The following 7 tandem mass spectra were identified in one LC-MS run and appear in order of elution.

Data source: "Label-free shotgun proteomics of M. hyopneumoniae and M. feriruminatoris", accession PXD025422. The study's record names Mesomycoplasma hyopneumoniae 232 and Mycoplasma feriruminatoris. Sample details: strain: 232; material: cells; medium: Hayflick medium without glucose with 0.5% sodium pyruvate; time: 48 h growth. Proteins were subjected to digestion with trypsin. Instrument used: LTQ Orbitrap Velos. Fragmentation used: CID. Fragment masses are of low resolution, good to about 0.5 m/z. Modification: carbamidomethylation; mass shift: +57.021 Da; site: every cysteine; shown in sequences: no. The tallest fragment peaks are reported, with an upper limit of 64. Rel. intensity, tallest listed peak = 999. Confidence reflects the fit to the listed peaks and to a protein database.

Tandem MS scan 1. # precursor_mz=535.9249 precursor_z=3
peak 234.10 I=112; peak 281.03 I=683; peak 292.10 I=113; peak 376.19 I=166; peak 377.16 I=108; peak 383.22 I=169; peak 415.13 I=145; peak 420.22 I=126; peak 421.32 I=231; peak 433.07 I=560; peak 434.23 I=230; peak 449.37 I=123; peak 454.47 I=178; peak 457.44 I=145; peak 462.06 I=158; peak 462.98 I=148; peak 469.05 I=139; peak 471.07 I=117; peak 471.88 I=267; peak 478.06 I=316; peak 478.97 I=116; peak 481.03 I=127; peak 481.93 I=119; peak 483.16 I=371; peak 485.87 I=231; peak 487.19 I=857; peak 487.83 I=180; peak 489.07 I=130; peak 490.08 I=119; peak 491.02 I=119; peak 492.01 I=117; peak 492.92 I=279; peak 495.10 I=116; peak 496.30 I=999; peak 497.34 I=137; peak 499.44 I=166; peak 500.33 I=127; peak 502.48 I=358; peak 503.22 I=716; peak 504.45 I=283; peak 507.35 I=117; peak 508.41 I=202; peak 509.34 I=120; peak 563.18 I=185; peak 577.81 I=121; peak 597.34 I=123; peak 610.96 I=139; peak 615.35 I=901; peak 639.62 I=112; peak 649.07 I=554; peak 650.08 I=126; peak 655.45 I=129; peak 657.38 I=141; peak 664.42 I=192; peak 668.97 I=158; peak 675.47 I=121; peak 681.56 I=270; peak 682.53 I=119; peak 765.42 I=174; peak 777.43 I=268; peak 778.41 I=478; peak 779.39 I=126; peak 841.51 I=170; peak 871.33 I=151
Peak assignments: 496.30 y9(2+), 615.35 b6, 471.88 b9(2+), 421.32 b8(2+), 434.23 y4, 664.42 y6, 765.42 y7, 841.51 b8, 383.22 y7(2+), 597.34 b6-H2O, 234.10 y2
Putative IDs: {"KGQDVSPETTEAESK": "90%"}
Neutral mass: 1604.753 Da; Order taken from the database: K1-S6, P7-E8, T10-E11, A12-E13, S14-K15

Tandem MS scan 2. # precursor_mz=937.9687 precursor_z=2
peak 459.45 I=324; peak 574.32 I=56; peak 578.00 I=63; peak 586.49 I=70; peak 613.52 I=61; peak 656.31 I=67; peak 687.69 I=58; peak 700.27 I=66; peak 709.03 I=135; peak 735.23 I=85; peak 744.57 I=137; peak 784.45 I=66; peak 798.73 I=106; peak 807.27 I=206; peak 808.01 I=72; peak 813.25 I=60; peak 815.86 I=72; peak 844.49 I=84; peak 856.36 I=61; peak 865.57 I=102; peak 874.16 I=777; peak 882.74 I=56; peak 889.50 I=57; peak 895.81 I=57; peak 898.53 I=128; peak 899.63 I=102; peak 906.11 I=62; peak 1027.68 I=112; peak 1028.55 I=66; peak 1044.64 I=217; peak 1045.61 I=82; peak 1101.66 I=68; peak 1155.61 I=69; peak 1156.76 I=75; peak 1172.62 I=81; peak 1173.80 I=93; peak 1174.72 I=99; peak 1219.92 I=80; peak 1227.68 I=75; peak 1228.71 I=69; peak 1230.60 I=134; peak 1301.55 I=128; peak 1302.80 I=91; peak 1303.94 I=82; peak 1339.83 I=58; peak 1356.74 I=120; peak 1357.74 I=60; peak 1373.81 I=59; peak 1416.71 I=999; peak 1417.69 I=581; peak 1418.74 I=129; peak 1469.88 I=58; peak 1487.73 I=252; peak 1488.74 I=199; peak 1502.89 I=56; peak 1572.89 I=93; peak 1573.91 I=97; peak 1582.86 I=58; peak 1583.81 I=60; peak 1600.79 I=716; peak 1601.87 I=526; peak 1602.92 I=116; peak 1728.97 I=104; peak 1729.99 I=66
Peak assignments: 1416.71 b12, 1600.79 b14, 1417.69 b12 iso1, 1601.87 b14 iso1, 459.45 y4, 1487.73 b13, 1044.64 y9, 1488.74 b13 iso1, 744.57 b13(2+), 709.03 b12(2+), 1230.60 b10, 1301.55 b11, 1356.74 y12-NH3, 1027.68 y9-NH3, 1728.97 b15, 1173.80 y10, 1045.61 y9 iso1, 1156.76 y10-NH3, 1155.61 y10-H2O, 1101.66 b9, 1028.55 y9-NH3 iso1, 1729.99 b15 iso1, 1357.74 y12-NH3 iso1, 1373.81 y12, 1582.86 b14-H2O, 574.32 y5, 1502.89 y13
Putative IDs: {"MIQEAEENREADALKK": "99%"}
Neutral mass: 1873.923 Da; Order taken from the database: M1-Q3, A5-E6, N8-R9

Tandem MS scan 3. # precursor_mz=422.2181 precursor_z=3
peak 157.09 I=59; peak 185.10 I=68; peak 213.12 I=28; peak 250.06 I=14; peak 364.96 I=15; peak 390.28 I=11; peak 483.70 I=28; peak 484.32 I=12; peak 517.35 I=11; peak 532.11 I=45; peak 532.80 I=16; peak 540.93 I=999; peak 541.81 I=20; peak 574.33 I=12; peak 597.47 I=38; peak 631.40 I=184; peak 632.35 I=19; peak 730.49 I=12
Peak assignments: 540.93 y9(2+), 185.10 b2, 157.09 a2, 597.47 y10(2+), 483.70 y8(2+), 574.33 y5
Putative IDs: {"AINCTMLEGKK": "90%"}
Neutral mass: 1263.632 Da; Order taken from the database: C4-M6, L7-K11

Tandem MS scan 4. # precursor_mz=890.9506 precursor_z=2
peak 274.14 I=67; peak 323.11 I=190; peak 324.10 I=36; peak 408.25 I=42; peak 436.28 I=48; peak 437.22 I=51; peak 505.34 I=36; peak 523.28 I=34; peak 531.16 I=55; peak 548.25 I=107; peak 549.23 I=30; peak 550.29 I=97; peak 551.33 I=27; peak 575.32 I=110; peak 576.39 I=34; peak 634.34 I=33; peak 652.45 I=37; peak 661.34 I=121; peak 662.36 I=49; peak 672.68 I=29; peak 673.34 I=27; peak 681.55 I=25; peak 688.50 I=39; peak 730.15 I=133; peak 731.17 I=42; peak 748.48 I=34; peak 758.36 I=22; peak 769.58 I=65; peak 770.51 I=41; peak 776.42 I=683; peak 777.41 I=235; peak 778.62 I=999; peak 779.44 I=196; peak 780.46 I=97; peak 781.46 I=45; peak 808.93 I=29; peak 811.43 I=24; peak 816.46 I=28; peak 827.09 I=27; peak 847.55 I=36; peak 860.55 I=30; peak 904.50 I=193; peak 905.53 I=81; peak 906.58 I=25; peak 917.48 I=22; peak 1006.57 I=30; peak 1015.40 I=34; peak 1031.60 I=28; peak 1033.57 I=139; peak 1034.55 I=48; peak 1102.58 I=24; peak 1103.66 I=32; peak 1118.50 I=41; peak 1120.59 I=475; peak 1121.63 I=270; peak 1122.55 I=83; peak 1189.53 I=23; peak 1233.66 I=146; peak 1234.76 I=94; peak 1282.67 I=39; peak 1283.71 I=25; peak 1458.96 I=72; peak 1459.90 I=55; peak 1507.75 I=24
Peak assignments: 778.62 y13(2+), 776.42 y6, 1120.59 y9, 1121.63 y9 iso1, 777.41 y6 iso1, 904.50 y7, 323.11 b3, 1233.66 y10, 1033.57 y8, 730.15 y12(2+), 661.34 b6, 548.25 b5, 550.29 y4, 1234.76 y10 iso1, 905.53 y7 iso1, 274.14 y2, 531.16 b5-NH3, 1034.55 y8 iso1, 748.48 b7, 549.23 b5 iso1, 551.33 y4 iso1, 1507.75 b13, 758.36 y6-H2O
Putative IDs: {"(-17.03)-QNPPQISEKPEFEVR": "99%"}
Neutral mass: 1779.887 Da; Order taken from the database: Q1-N2, P4-Q5, P10-E11, F12-E13, V14-R15

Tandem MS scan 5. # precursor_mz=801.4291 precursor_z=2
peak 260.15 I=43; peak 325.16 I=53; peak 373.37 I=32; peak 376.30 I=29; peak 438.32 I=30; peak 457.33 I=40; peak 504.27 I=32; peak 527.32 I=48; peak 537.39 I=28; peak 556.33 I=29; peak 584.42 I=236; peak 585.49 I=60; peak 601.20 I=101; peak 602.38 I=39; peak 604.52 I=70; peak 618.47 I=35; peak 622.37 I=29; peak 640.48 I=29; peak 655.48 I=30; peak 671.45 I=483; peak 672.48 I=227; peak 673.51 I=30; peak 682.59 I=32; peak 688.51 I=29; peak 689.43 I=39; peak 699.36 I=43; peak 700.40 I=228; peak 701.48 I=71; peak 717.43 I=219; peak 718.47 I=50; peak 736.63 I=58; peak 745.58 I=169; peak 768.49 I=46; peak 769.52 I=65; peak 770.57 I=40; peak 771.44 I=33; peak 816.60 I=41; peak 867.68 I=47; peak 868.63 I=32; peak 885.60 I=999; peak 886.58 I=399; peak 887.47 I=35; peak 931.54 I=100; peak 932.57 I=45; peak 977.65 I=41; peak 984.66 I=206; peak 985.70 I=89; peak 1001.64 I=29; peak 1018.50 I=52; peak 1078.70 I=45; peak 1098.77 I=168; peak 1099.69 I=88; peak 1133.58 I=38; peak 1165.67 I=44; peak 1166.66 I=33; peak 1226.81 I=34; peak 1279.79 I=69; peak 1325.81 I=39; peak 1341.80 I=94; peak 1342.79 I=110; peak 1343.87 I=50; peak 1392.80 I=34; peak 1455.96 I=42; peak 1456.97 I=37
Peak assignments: 885.60 y8, 671.45 y6, 886.58 y8 iso1, 584.42 y5, 700.40 b6-NH3, 672.48 y6 iso1, 717.43 b6, 984.66 y9, 1098.77 y10, 1342.79 b12, 601.20 b5-NH3, 931.54 b8, 1341.80 y12, 985.70 y9 iso1, 1099.69 y10 iso1, 701.48 b6-NH3 iso1, 769.52 y7-NH3, 585.49 y5 iso1, 1018.50 b9, 718.47 b6 iso1, 1343.87 b12 iso1, 768.49 y7-H2O, 932.57 b8 iso1, 260.15 y2, 699.36 b6-H2O, 1455.96 b13, 816.60 b7, 770.57 y7-NH3 iso1, 602.38 b5-NH3 iso1, 1325.81 b12-NH3, 689.43 a6, 1456.97 b13 iso1, 618.47 b5, 1226.81 y11, 504.27 b4, 373.37 y3, 376.30 b3, 1001.64 b9-NH3
Putative IDs: {"LFDQNVVDSPNILK": "99%"}
Neutral mass: 1600.844 Da; Order taken from the database: L1-F2, P10-N11

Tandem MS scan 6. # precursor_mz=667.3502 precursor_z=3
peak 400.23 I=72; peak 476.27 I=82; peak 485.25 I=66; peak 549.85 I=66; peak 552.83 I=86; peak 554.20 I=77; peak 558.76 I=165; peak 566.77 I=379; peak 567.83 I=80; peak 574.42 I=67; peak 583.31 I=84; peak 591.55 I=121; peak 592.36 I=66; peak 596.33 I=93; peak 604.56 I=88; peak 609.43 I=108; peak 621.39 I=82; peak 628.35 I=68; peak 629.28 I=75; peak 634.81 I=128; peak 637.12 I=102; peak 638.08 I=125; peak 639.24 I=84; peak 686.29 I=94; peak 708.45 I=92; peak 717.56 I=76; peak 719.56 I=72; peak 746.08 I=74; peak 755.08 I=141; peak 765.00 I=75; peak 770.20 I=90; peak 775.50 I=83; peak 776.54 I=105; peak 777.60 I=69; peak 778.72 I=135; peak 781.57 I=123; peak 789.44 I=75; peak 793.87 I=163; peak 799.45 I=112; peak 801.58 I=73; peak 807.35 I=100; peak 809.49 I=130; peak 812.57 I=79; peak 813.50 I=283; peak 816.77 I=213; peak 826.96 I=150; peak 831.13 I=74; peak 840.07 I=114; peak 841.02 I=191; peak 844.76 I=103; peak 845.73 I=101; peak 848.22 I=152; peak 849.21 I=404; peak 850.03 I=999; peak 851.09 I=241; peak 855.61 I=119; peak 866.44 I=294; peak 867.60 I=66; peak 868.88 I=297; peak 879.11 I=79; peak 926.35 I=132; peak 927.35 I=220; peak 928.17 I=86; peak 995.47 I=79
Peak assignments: 866.44 y8, 813.50 b16(2+), 809.49 y7, 799.45 b8, 844.76 y16(2+), 686.29 b7 or y13(2+), 596.33 b12(2+), 708.45 y6, 621.39 y5, 629.28 b6, 485.25 b10-H2O(2+), 867.60 y8 iso1
Putative IDs: {"QAIQTSGISTFGTSFVDIK": "90%"}
Neutral mass: 1999.029 Da; Order taken from the database: Q1-I3, Q4-S6, G7-I8, S9-F11, F15-V16, D17-K19

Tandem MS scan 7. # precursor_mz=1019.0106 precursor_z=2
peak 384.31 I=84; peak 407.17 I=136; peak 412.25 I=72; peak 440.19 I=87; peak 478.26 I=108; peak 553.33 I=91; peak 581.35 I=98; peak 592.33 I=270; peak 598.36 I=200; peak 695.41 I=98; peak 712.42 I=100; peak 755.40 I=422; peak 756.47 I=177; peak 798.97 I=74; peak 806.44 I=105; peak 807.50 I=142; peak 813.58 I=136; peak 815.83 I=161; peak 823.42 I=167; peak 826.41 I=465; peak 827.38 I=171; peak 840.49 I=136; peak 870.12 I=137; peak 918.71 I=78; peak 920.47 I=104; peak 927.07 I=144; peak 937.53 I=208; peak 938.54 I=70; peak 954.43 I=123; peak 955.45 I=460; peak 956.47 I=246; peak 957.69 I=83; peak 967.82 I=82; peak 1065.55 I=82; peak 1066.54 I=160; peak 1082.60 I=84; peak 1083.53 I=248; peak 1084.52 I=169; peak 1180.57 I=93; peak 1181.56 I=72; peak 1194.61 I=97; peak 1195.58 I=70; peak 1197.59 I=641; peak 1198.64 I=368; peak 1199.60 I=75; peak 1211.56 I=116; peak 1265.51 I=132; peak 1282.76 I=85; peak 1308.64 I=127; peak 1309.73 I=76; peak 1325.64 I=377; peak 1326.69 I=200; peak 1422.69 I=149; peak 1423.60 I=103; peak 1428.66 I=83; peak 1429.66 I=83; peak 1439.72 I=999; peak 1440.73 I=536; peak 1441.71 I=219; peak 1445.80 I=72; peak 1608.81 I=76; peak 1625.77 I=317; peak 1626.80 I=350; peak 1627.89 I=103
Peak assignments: 1439.72 y12, 1197.59 y10, 1440.73 y12 iso1, 826.41 y7, 955.45 y8, 755.40 y6, 1325.64 y11, 1198.64 y10 iso1, 1626.80 y13 iso1, 1625.77 y13, 592.33 y5, 1083.53 y9, 956.47 y8 iso1, 937.53 b8-NH3 or y8-H2O, 1326.69 y11 iso1, 598.36 b5, 756.47 y6 iso1, 827.38 y7 iso1, 1084.52 y9 iso1, 823.42 b7-NH3, 1066.54 y9-NH3, 1422.69 y12-NH3, 927.07 y15(2+), 870.12 y14(2+), 813.58 y13(2+), 840.49 b7, 407.17 y3, 1265.51 b11-NH3, 1308.64 y11-NH3, 954.43 b8, 1211.56 b10, 478.26 y4, 1423.60 y12-NH3 iso1, 712.42 b6, 581.35 b5-NH3, 695.41 b6-NH3, 1194.61 b10-NH3, 1180.57 y10-NH3, 1082.60 b9, 384.31 a4, 1429.66 b12-NH3 iso1, 1428.66 b12-NH3, 1065.55 b9-NH3 or y9-H2O, 1309.73 y11-NH3 iso1, 1608.81 y13-NH3, 412.25 b4, 1445.80 b12, 1181.56 y10-NH3 iso1, 1195.58 b10-NH3 iso1
Putative IDs: {"LANLWNQNQEAYNAFLK": "99%"}
Neutral mass: 2036.007 Da; Order taken from the database: L1-A2, F15-K17